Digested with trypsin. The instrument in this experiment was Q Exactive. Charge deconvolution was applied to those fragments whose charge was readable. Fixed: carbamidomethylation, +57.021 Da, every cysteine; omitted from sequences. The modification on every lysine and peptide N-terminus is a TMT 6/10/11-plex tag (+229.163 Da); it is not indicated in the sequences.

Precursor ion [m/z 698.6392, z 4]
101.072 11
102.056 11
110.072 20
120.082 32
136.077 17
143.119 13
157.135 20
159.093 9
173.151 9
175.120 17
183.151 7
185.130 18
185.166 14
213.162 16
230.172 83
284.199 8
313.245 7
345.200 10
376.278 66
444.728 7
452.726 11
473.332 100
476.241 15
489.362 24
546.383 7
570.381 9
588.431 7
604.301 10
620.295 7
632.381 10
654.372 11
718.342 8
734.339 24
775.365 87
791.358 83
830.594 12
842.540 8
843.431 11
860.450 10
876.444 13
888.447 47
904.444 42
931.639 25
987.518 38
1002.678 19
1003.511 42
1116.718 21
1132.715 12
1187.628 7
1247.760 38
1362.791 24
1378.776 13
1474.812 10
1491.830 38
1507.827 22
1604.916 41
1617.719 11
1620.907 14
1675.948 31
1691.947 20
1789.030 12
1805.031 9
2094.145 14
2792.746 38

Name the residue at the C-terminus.
Lysine (K)

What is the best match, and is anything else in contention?
DMQNGIVLAIEDM(ox)NATKPK, probability 90%; else DM(ox)QNGIVLAIEDMNATKPK, probability 5%
The doubt is over which residue is modified.

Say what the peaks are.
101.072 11 Q immonium
102.056 11 E immonium
110.072 20 none
120.082 32 none
136.077 17 none
143.119 13 none
157.135 20 none
159.093 9 none
173.151 9 none
175.120 17 none
183.151 7 none
185.130 18 none
185.166 14 none
213.162 16 none
230.172 83 cleaved tag
284.199 8 internal VLA
313.245 7 none
345.200 10 b1
376.278 66 y1
444.728 7 none
452.726 11 none
473.332 100 y2
476.241 15 b2
489.362 24 none
546.383 7 none
570.381 9 none
588.431 7 none
604.301 10 b3
620.295 7 none
632.381 10 y7^2+
654.372 11 none
718.342 8 b4
734.339 24 none
775.365 87 b5
791.358 83 none
830.594 12 y3
842.540 8 none
843.431 11 none
860.450 10 a6
876.444 13 none
888.447 47 b6
904.444 42 none
931.639 25 y4
987.518 38 b7
1002.678 19 y5
1003.511 42 none
1116.718 21 y6
1132.715 12 none
1187.628 7 none
1247.760 38 none
1362.791 24 none
1378.776 13 y8
1474.812 10 none
1491.830 38 none
1507.827 22 y9
1604.916 41 none
1617.719 11 none
1620.907 14 y10
1675.948 31 none
1691.947 20 y11
1789.030 12 none
1805.031 9 y12
2094.145 14 none
2792.746 38 none

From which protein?
ABC-type transporter, periplasmic component: HAAT family (H16_A3630, Q0K5N4), residues 50 to 68.